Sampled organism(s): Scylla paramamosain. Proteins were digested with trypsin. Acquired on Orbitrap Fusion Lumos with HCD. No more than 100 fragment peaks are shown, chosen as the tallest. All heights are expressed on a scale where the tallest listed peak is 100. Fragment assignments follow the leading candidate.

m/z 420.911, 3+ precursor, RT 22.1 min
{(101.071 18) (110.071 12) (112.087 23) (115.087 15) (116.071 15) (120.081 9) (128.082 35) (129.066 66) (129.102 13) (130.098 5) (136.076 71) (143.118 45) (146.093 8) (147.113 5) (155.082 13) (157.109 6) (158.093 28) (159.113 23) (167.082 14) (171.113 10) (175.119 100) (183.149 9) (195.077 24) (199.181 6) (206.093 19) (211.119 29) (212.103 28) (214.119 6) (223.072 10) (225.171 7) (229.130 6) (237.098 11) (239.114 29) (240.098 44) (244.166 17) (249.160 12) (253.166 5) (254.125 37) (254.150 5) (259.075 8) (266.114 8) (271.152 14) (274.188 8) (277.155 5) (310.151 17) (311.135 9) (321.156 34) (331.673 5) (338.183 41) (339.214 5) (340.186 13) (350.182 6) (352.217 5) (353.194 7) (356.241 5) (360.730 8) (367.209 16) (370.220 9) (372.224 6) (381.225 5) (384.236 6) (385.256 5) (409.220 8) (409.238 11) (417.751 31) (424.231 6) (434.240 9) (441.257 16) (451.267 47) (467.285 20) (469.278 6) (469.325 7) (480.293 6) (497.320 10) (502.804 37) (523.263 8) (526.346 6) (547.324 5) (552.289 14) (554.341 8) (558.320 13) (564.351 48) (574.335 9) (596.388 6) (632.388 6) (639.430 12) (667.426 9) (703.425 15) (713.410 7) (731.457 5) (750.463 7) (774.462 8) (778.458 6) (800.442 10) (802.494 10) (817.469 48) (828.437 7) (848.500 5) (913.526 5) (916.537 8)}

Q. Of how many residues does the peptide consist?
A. The peptide is 10 residues long.

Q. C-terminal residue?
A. Arginine, written R.

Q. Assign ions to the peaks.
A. {"101.071": "a1", "112.087": "Imm-R-NH3", "136.076": "Imm-Y", "143.118": "int. AV-CO", "157.109": "y1-H2O", "158.093": "y1-NH3", "171.113": "int. AV", "175.119": "y1", "214.119": "int. VN", "229.130": "a2", "239.114": "b2-H2O", "240.098": "b2-NH3", "249.160": "int. LY-CO", "271.152": "int. NR", "277.155": "int. LY", "310.151": "b3-H2O", "311.135": "b3-NH3", "321.156": "y2-NH3", "338.183": "y2", "340.186": "b6-H2O(2+)", "352.217": "y5-NH3(2+)", "360.730": "y5(2+)", "370.220": "int. VNR", "384.236": "int. NRL", "409.220": "b4-H2O", "409.238": "y6-NH3(2+)", "417.751": "y6(2+)", "434.240": "y3-NH3", "441.257": "int. AVNR", "451.267": "y3", "467.285": "y7(2+)", "497.320": "int. NRLL", "502.804": "y8(2+)", "523.263": "b5-H2O", "547.324": "y4-NH3", "558.320": "y9-NH3(2+)", "564.351": "y4", "703.425": "y5-NH3", "817.469": "y6-NH3", "916.537": "y7-NH3"}

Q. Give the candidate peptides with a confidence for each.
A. QQAVNRLLYR (99%)

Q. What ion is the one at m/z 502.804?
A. The peak at m/z 502.804 is the ion y8(2+), which here means the last 8 residues (AVNRLLYR), charge 2+.